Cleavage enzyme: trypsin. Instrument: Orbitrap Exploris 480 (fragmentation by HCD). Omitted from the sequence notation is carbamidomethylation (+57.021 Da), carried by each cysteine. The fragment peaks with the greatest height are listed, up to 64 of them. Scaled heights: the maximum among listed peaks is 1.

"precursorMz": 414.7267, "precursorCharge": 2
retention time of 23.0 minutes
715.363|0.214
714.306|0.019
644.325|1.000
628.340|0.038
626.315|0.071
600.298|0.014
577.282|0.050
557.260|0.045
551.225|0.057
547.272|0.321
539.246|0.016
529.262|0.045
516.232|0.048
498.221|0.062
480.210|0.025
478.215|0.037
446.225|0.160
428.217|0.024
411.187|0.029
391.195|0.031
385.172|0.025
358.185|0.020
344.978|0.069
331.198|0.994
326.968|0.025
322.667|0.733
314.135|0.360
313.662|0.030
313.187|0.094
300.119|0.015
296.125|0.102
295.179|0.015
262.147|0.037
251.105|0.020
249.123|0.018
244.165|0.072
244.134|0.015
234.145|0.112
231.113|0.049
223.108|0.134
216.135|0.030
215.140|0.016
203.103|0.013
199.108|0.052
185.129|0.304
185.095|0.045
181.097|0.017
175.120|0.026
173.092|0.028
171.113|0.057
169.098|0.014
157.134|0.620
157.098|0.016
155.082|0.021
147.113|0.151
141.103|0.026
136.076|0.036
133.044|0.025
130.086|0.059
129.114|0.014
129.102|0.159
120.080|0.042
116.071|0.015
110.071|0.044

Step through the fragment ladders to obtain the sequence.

The neutral mass of the precursor (m/z 414.7267, 2+) is 827.439 Da.

y ions, from the C-terminus, starting at water plus a proton (19.018):
y1 147.113: +128.095 = K
y2 234.145: +87.032 = S
y3 331.198: +97.053 = P
y4 446.225: +115.027 = D
y5 547.272: +101.047 = T
y6 644.325: +97.053 = P
y7 715.363: +71.038 = A
Remaining mass between the last y ion and MH+: 113.08 = L/I

The matched sequence, IAPTDPSK, has a theoretical mass of 827.439 Da. These steps cannot tell L from I.

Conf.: 99%
Annotation:
129.102	y1-H2O
130.086	y1-NH3
141.103	internal AP-CO
147.113	y1
157.134	a2
169.098	internal AP
171.113	internal PT-CO
181.097	internal PT-H2O
185.129	b2
199.108	internal PT
216.135	y2-H2O
234.145	y2
296.125	internal PTD-H2O
300.119	internal DPS
313.187	y3-H2O
313.662	y6-H2O²⁺
314.135	internal PTD
322.667	y6²⁺
331.198	y3
358.185	y7²⁺
385.172	internal APTD
411.187	internal PTDP
428.217	y4-H2O
446.225	y4
498.221	internal PTDPS
529.262	y5-H2O
547.272	y5
626.315	y6-H2O
644.325	y6
715.363	y7